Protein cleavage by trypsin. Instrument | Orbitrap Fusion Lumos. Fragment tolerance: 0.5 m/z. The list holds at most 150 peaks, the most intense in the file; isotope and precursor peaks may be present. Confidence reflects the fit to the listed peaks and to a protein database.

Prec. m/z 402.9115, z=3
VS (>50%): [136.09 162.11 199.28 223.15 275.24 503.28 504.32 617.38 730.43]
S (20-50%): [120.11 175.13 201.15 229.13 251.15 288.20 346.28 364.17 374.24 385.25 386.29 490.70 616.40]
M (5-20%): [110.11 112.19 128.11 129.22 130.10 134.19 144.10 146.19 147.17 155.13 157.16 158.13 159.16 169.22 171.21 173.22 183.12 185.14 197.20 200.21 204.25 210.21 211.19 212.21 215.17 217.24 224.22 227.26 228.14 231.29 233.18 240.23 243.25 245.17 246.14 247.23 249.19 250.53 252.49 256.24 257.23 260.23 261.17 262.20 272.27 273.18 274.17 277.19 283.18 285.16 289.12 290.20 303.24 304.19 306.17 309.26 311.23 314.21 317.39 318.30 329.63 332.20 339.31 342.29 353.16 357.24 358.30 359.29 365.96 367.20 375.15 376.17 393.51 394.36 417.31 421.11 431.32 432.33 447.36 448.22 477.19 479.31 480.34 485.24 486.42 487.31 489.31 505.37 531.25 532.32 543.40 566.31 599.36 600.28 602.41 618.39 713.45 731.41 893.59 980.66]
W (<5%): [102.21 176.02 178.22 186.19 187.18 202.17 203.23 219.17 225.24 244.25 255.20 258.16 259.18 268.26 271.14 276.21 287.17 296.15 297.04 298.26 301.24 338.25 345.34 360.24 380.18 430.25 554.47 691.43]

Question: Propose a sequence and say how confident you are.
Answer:
  ILSYLLSNRK	confident

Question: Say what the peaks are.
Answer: y1 = 147.17; y2 = 303.24; y3 = 417.31; y5 = 617.38; y5(2+) = 309.26; y6 = 730.43; y6(2+) = 365.96; y7 = 893.59; y8 = 980.66; y8(2+) = 490.70; b2 = 227.26; b3 = 314.21; b4 = 477.19; a2 = 199.28; imm. Y = 136.09; y5 isotope = 618.39; y6 isotope = 731.41

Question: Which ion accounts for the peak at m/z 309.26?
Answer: The m/z 309.26 peak is y5(2+), meaning the last 5 residues (LSNRK), charge 2+.

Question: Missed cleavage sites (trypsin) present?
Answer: The count is 1, after R9.

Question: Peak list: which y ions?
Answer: y1, y2, y3, y5, y6, y7 and y8.

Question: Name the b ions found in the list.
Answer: b2, b3 and b4.